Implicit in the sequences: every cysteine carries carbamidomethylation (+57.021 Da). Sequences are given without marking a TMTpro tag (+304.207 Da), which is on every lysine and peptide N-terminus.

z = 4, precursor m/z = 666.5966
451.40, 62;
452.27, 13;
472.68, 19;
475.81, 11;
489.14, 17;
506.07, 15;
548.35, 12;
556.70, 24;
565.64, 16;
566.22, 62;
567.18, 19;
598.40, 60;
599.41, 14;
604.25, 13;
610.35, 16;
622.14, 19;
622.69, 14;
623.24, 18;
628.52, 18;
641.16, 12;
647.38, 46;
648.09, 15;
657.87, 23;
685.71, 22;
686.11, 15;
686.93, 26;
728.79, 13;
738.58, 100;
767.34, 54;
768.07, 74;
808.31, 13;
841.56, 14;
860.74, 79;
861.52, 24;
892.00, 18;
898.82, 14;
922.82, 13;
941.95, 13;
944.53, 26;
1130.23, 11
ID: FGCFQWYYPELAAQFK 0.90
PTMs: only the fixed ones
Calculated mass: 2662.3539 Da
Share of listed intensity explained: 36%
Bond coverage: 7 of 15
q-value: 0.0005
Species: Mus musculus
Measured neutral mass: 2662.357 Da
Residues the ladder does not order: F1-Q5, P9-L11, A12-Q14
Peaks accounted for: y1 451.40, y2 598.40, y9(2+) 686.11, y10(2+) 767.34, y11(2+) 860.74, b5 944.53, b7(2+) 647.38, b8(2+) 728.79, b11(2+) 898.82, y2 13C 599.41

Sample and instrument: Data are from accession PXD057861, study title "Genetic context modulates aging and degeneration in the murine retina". Derived from Mus musculus. Experimental condition: material: retina; mixed conditions: nine mouse strains at 4, 12 and 18 months, both sexes, plus pooled carrier channel. Proteolytic enzyme: trypsin. Fragmentation was carried out by CID, with Orbitrap Eclipse as the instrument. Fragment m/z values are accurate only to about 0.5.